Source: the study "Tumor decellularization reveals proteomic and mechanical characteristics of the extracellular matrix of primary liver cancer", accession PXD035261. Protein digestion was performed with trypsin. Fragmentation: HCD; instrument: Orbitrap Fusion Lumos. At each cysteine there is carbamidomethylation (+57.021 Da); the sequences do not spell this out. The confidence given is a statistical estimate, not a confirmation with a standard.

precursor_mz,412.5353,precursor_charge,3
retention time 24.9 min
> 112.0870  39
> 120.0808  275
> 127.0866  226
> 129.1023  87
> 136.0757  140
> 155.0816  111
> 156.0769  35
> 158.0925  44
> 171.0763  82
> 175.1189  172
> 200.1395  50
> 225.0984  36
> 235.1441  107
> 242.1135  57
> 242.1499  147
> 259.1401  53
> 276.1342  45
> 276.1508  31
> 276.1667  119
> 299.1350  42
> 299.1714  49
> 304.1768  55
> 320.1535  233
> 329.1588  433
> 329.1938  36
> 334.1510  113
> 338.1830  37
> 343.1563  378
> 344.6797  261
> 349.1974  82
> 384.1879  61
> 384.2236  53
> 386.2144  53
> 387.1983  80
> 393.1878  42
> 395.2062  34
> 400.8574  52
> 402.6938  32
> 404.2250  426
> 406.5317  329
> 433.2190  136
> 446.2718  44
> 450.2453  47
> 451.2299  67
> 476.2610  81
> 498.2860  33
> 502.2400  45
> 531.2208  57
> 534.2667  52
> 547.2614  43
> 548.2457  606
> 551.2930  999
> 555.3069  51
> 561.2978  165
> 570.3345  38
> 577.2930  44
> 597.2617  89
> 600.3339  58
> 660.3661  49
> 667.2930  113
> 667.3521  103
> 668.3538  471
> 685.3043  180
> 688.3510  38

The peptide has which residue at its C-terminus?
R, that is, arginine.

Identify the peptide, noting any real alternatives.
1) RFEN[+0.9840]HFQTR (99%)

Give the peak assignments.
112.09 immonium R-NH3, 120.08 immonium F, 158.09 y1-NH3, 175.12 y1, 259.14 y2-NH3, 276.13 FQ internal, 276.15 y4++, 276.17 y2, 304.18 b2, 334.15 b5-H2O++, 343.16 b5++, 344.68 y5++, 386.21 y3-H2O, 387.20 y3-NH3, 393.19 y6-H2O++, 404.23 y3, 406.53 prec-H2O+++, 433.22 b3, 531.22 b4-NH3, 534.27 y4-NH3, 548.25 b4, 551.29 y4, 667.29 b5-H2O, 685.30 b5, 688.35 y5

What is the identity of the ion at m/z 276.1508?
m/z: 276.1508 | Ion: y4++ | Description: the last 4 residues (FQTR), charge 2+

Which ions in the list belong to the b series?
b2, b3, b4 and b5.

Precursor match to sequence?
The error is -0.2 ppm relative to the theoretical m/z of 412.5354.

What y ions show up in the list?
y1, y2, y3, y4 and y5.